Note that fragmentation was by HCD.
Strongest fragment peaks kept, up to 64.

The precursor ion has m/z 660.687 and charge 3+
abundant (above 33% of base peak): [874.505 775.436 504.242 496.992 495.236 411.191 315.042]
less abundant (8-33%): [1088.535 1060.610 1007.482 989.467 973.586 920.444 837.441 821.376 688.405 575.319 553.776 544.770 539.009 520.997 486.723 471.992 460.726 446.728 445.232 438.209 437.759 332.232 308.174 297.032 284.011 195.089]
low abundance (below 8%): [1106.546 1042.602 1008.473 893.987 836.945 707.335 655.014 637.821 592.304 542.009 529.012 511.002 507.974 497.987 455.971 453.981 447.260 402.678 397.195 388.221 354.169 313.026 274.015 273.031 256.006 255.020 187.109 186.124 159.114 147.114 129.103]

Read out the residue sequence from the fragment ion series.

Precursor (3+) at m/z 660.687: neutral mass 1979.039 Da.

y series, C-terminal end first, starting from the mass of water plus a proton (19.018):
y1 147.114: +128.096 = K
y3 332.232: +185.118 = a gap consistent with G + K
y4 447.260: +115.028 = D
y5 575.319: +128.059 = Q
y6 688.405: +113.086 = L/I
y7 775.436: +87.031 = S
y8 874.505: +99.069 = V
y10 1060.610: +186.105 = a gap consistent with S + V
Mass difference, last y ion to MH+: 919.44 = an unassigned stretch

b series, N-terminal end first, starting from the mass of a proton (1.007):
b2 195.089: +194.082 = a gap consistent with G + H
b3 308.174: +113.085 = L/I
b4 445.232: +137.058 = H
b5 592.304: +147.072 = F
b6 707.335: +115.031 = D
b7 821.376: +114.041 = N
b8 920.444: +99.068 = V
b9 1007.482: +87.038 = S
b10 1106.546: +99.064 = V

That gives <194.082>LHFDNVSVVSLQD<185.118>K; these steps do not settle the rest. L is written for L/I.

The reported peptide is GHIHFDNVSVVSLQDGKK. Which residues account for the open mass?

GH weighs 194.080, for the gap of 194.082.
GK weighs 185.116, for the gap of 185.118.
The peptide's calculated mass is 1979.022 Da.

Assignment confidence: 99%
Peak identities:
y1-H2O	129.103
y1	147.114
internal VS-CO	159.114
internal GK	186.124
internal VS	187.109
b2	195.089
b3	308.174
y3	332.232
b6 2+	354.169
y7 2+	388.221
b7-NH3 2+	402.678
b7 2+	411.191
y8 2+	437.759
b4	445.232
y4	447.260
b8 2+	460.726
b9-H2O 2+	495.236
b9 2+	504.242
b10-H2O 2+	544.770
b10 2+	553.776
y5	575.319
b5	592.304
b12-H2O 2+	637.821
p-NH3 3+	655.014
y6	688.405
b6	707.335
y7	775.436
b7	821.376
y15 2+	836.945
y15 2+ M+1	837.441
y8	874.505
b8	920.444
b9-H2O	989.467
b9	1007.482
y10-H2O	1042.602
y10	1060.610
b10-H2O	1088.535
b10	1106.546